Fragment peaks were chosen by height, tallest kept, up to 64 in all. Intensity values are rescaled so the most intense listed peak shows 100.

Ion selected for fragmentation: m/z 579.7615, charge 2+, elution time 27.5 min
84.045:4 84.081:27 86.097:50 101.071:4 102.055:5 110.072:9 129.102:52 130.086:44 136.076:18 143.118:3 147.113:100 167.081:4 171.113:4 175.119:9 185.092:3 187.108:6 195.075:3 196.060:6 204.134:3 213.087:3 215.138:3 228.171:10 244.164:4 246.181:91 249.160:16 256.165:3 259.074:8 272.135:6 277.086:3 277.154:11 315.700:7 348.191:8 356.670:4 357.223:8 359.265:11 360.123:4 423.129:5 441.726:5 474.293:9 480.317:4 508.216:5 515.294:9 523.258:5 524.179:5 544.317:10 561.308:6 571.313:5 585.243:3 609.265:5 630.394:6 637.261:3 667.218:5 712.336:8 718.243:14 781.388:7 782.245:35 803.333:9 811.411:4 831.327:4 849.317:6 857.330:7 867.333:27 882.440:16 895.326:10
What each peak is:
* 147.113 = y1
* 246.181 = y2
* 129.102 = y1-18
* 86.097 = imm. L/I
* 130.086 = y1-17
* 782.245 = b6-18
* 84.081 = imm. K-17
* 882.440 = y7
* 359.265 = y3
* 895.326 = b7-18
* 228.171 = y2-18
* 474.293 = y4
* 259.074 = b2-18
* 781.388 = y6
* 315.700 = y5^2+
* 630.394 = y5
* 272.135 = internal RD
* 441.726 = y7^2+
* 667.218 = b5-18
* 102.055 = a1
* 524.179 = internal TC[Trioxidation]RD
* 423.129 = internal C[Trioxidation]RD
* 84.045 = imm. E-18
* 360.123 = b3-18
* 213.087 = b2-64
* 277.086 = b2
First choice: EM[Oxidation]TC[Trioxidation]RDIVK
Reliability: fairly high, 90%
Lower-ranked matches: nothing close
Intensity explained: 67%; Bond coverage: 7 of 8; Source protein: Proteasome subunit alpha type-3 (PSMA3, P25788); Position in protein: 184-192; Measured neutral mass: 1157.508 Da

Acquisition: The sample analysed here came from Homo sapiens. The sample was digested using trypsin. The instrument was Q Exactive Plus, and the fragmentation method was HCD.